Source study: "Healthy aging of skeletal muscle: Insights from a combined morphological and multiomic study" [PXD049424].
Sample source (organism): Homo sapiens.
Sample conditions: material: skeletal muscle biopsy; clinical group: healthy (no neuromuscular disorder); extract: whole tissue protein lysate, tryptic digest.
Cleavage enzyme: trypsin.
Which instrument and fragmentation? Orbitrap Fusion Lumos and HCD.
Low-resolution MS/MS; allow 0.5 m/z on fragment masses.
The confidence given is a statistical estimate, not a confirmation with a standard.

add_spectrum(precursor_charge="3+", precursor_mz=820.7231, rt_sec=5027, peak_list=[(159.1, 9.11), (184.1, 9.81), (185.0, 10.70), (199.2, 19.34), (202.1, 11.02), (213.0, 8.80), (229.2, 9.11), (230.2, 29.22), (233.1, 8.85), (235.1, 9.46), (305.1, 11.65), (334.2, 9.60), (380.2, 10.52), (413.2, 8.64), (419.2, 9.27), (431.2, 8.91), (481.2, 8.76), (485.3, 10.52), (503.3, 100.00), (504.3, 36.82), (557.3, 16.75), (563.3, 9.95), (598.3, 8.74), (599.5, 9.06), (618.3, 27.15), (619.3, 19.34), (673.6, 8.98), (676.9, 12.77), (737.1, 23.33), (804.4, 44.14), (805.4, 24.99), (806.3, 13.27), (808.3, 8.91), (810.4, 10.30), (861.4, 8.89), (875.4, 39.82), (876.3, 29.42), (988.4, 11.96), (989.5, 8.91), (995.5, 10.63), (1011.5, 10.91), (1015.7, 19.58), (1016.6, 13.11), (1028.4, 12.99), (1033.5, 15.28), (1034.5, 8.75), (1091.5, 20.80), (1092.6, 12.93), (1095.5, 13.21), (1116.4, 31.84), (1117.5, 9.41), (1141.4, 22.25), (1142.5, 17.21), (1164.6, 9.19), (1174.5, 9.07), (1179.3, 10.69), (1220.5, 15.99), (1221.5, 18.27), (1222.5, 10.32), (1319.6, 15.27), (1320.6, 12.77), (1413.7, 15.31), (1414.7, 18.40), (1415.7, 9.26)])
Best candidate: NDGGSPVTHYIVECLAWDPTGTK, probability 99%
Calculated monoisotopic mass: 2459.1427 Da; Precursor error: +1.9 ppm; Share of listed intensity explained: 60%; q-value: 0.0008; Protein match: Titin (TTN, Q8WZ42); Protein positions: 16964-16986; Order taken from the database: N1-D2, G3-S5, P6-Y10, P19-T20, G21-K23
Ion assignments: 159.1 W immonium | 202.1 a2 | 213.0 b2-NH3 | 230.2 b2 or y2-H2O | 305.1 y3 | 413.2 b5-H2O | 431.2 b5 | 503.3 y5 | 504.3 y5 isotope | 618.3 y6 | 737.1 b14++ | 804.4 y7 | 805.4 y7 isotope | 875.4 y8 | 988.4 y9 | 989.5 y9 isotope | 1015.7 y18++ | 1028.4 b10 | 1091.5 y10 | 1092.6 y10 isotope | 1116.4 y21++ | 1141.4 b11 | 1142.5 b11 isotope | 1164.6 y22-H2O++ | 1220.5 y11 | 1319.6 y12 | 1320.6 y12 isotope | 1414.7 y13-H2O | 1415.7 y13-H2O isotope